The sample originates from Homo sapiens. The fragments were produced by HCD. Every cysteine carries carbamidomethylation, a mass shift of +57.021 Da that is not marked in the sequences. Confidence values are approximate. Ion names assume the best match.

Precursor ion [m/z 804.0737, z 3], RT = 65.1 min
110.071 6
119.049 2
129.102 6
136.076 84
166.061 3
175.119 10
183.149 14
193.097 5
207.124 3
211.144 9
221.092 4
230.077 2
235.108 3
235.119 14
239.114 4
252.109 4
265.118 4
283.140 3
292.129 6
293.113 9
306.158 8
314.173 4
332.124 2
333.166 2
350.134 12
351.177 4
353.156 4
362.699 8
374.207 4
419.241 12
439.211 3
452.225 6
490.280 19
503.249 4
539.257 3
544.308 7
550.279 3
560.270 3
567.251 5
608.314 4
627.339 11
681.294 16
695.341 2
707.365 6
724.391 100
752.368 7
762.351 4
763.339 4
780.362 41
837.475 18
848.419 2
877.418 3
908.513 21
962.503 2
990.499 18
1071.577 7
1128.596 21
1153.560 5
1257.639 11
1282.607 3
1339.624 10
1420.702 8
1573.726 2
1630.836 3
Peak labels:
mz,ion
175.119,y1
306.158,y2
419.241,y3
490.280,y4
627.339,y5
314.173,y5^2
724.391,y6
362.699,y6^2
837.475,y7
908.513,y8
1071.577,y9
1128.596,y10
1257.639,y11
1420.702,y12
1630.836,y14
230.077,b3
567.251,b6
681.294,b7
780.362,b8
877.418,b9
439.211,b9^2
990.499,b10
1153.560,b11
1282.607,b12
1339.624,b13
1573.726,b15
707.365,y6-NH3
762.351,b8-H2O
763.339,b8-NH3
539.257,a6
752.368,a8
962.503,a10
183.149,internal PI-CO
193.097,internal GY-CO
207.124,internal PH-CO
211.144,internal PI
221.092,internal GY
235.108,internal YA
235.119,internal PH
239.114,internal TH
252.109,internal HN
265.118,internal YE-CO
292.129,internal GYA
293.113,internal YE
332.124,internal YEG-H2O
350.134,internal YEG
351.177,internal HNV
353.156,internal THN
374.207,internal PIY
452.225,internal VTHN
503.249,internal PIYE
550.279,internal PHAIM
560.270,internal PIYEG
110.071,imm H
136.076,imm Y
Leading candidate: GDGVTHNVPIYEGYALPHAIMR
Posterior probability: 99%
Mods: none; Elemental formula: C108H164N30O31S; Monoisotopic mass: 2409.1899 Da; Mass error: +3.9 ppm; Precursor neutral mass: 2409.199 Da